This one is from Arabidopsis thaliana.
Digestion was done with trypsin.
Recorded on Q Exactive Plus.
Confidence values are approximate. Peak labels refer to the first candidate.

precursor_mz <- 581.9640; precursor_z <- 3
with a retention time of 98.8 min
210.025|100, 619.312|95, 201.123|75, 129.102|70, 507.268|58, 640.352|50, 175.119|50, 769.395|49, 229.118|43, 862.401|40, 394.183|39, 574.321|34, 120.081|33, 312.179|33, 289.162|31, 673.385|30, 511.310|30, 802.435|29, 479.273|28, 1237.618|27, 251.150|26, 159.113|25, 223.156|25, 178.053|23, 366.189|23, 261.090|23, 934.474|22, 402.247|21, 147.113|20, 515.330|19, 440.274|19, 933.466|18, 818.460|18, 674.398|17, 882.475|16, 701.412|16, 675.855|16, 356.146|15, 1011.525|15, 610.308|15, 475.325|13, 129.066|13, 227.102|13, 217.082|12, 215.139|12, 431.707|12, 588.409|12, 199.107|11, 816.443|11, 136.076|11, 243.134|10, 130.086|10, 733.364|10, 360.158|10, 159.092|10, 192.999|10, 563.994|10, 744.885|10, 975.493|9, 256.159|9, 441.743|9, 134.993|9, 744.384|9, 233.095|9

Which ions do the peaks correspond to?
[(175.119, "y1"), (312.179, "y2"), (440.274, "y3"), (511.310, "y4"), (256.159, "y4(2+)"), (640.352, "y5"), (769.395, "y6"), (882.475, "y7"), (441.743, "y7(2+)"), (1011.525, "y8"), (1237.618, "y10"), (619.312, "y10(2+)"), (675.855, "y11(2+)"), (744.384, "y12(2+)"), (129.066, "b2"), (394.183, "b4"), (507.268, "b5"), (733.364, "b7"), (862.401, "b8"), (431.707, "b8(2+)"), (975.493, "b9"), (610.308, "y10-H2O(2+)"), (366.189, "a4"), (479.273, "a5"), (356.146, "internal-PEE"), (744.885, "y12(2+) iso1")]

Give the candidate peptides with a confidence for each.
{"AGQHIPEELEEAKHR": "99%"}

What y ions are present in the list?
y1, y2, y3, y4, y5, y6, y7, y8, y10, y11 and y12.

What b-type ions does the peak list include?
b2, b4, b5, b7, b8 and b9.